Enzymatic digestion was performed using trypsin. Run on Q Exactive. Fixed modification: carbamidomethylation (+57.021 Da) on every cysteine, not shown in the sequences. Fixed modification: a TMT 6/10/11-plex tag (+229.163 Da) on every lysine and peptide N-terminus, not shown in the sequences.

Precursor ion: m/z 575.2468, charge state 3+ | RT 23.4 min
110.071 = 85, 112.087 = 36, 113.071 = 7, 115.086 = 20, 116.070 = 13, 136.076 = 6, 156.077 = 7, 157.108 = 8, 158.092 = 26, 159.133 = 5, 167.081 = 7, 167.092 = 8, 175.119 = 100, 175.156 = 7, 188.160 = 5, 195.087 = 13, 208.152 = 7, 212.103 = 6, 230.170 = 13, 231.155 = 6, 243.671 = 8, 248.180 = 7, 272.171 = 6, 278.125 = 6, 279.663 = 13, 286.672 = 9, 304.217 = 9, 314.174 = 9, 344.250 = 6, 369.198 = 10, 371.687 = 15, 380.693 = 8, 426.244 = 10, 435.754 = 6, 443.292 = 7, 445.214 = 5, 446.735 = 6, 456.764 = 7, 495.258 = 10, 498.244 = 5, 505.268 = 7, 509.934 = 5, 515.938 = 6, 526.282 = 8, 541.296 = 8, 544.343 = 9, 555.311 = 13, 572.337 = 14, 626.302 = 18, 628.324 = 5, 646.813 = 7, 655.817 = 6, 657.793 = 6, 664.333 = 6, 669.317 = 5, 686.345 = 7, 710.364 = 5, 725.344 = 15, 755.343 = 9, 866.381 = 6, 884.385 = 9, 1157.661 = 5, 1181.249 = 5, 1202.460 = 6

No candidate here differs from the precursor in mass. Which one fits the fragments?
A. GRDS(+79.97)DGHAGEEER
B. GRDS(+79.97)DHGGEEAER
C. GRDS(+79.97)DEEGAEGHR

Answer: C

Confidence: 99%
Identified fragments: 175.12 [y_1], 110.07 [H immonium], 112.09 [R-NH3 immonium], 158.09 [y_1-NH3], 626.30 [y_6], 371.69 [b_5-H3PO4++], 279.66 [b_3++], 230.17 [intact tag], 195.09 [GH internal], 369.20 [y_3], 314.17 [b_4-H3PO4++], 884.39 [y_8], 755.34 [y_7], 167.09 [GH-CO internal], 157.11 [y_1-H2O], 541.30 [b_3-NH3], 443.29 [b_2], 866.38 [y_8-H2O], 657.79 [b_11-H3PO4++], 498.24 [y_4]